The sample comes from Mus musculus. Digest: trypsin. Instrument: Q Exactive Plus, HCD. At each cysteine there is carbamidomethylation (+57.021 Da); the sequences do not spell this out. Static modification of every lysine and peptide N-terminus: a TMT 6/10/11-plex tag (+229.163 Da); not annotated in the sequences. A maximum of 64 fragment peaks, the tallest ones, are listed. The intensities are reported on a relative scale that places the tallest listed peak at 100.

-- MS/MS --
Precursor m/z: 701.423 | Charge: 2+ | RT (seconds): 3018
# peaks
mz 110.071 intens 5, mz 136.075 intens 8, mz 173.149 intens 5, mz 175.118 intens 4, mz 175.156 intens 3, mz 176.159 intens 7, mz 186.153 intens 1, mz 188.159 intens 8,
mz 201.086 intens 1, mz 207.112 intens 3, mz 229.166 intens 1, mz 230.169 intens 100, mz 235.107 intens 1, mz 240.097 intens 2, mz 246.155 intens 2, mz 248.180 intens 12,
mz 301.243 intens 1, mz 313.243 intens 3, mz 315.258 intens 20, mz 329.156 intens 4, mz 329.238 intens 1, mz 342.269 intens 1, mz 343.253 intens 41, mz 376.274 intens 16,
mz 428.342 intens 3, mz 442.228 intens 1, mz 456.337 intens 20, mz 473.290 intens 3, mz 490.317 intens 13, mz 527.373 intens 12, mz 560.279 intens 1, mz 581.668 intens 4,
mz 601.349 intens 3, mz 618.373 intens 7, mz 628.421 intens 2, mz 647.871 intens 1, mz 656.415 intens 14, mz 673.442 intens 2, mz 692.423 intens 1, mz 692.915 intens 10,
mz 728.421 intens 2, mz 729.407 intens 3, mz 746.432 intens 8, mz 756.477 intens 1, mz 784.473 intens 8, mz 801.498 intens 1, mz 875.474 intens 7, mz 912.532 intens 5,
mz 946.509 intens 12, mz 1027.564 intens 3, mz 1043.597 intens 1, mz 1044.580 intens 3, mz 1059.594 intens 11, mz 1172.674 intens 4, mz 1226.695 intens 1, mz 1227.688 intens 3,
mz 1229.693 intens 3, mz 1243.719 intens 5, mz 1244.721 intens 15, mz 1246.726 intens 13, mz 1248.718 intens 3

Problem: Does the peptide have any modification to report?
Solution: None.

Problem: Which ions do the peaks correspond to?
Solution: 201.086 AE internal | 230.169 tag ion | 315.258 a1 | 343.253 b1 | 376.274 y1 | 428.342 a2 | 442.228 LAEQ internal | 456.337 b2 | 473.290 y2-NH3 | 490.317 y2 | 527.373 b3 | 601.349 y3-NH3 | 618.373 y3 | 628.421 a4 | 656.415 b4 | 692.423 precursor-H2O++ | 692.915 precursor-NH3++ | 728.421 y4-H2O | 729.407 y4-NH3 | 746.432 y4 | 756.477 a5 | 784.473 b5 | 875.474 y5 | 912.532 b6 | 946.509 y6 | 1059.594 y7

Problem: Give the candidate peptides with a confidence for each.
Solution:
  LLAEQQNK 99%

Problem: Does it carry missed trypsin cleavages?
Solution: The peptide contains none.

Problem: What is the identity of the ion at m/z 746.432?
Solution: m/z 746.432: y4, the last 4 residues (QQNK), charge 1+.

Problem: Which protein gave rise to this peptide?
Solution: Splicing factor C9orf78 homolog (Q3TQI7), residues 197 to 204.

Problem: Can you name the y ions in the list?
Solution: y1, y2, y3, y4, y5, y6 and y7.